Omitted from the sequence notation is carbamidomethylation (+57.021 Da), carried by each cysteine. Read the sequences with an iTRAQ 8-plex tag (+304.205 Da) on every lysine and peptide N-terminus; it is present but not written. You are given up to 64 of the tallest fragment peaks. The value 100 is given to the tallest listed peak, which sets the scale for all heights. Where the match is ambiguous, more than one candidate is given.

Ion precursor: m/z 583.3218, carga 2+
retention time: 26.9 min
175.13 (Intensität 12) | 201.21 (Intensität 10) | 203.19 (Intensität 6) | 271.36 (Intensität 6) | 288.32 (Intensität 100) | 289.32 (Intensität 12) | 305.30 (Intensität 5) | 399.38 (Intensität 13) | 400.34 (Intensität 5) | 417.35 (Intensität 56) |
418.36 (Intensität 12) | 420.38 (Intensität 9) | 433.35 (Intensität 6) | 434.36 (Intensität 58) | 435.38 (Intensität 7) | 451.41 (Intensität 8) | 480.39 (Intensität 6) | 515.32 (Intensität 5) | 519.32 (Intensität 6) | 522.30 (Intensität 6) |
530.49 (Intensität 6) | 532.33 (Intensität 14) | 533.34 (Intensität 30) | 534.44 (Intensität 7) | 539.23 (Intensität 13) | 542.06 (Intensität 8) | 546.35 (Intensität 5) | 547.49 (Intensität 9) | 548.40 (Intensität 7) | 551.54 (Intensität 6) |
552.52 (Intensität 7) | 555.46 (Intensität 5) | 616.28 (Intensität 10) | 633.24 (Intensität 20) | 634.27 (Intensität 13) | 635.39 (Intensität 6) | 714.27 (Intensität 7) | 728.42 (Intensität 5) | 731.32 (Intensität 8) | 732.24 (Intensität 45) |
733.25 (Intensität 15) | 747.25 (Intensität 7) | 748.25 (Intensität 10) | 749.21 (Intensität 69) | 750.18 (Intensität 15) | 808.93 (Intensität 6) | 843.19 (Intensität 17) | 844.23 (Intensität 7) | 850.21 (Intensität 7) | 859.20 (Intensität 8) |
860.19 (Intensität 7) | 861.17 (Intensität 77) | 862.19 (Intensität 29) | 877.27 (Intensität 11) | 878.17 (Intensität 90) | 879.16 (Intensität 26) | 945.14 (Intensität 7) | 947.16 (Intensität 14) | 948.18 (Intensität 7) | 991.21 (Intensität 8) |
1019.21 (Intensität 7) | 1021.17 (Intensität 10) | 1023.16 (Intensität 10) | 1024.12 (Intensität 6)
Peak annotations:
175.13 y1+
288.32 y2+
399.38 y3-H2O+
417.35 y3+
418.36 y3+ M+1
434.36 b1+
435.38 b1+ M+1
532.33 y4+
533.34 b2+
534.44 b2+ M+1
616.28 b3-H2O+ or y5-NH3+
633.24 y5+
714.27 y6-H2O+
731.32 b4-H2O+
732.24 y6+
733.25 y6+ M+1
749.21 b4+
750.18 b4+ M+1
878.17 b5+
879.16 b5+ M+1
Best hit: EVTDEIR
Probability correct: 0.99
Mods: only the fixed ones; Mass error: -0.2 ppm; Share of listed intensity explained: 58%; Bonds covered: 6 of 6; Stretches of unproven order: none

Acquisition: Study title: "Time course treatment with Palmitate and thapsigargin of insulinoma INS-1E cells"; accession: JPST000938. Sample source (organism): Rattus rattus. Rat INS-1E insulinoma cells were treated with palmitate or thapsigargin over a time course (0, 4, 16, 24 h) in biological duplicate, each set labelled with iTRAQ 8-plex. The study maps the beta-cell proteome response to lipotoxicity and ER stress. The protease here was trypsin. Fragmentation by CID; spectra measured on LTQ Orbitrap Velos. Expect fragment mass errors of up to 0.5 m/z.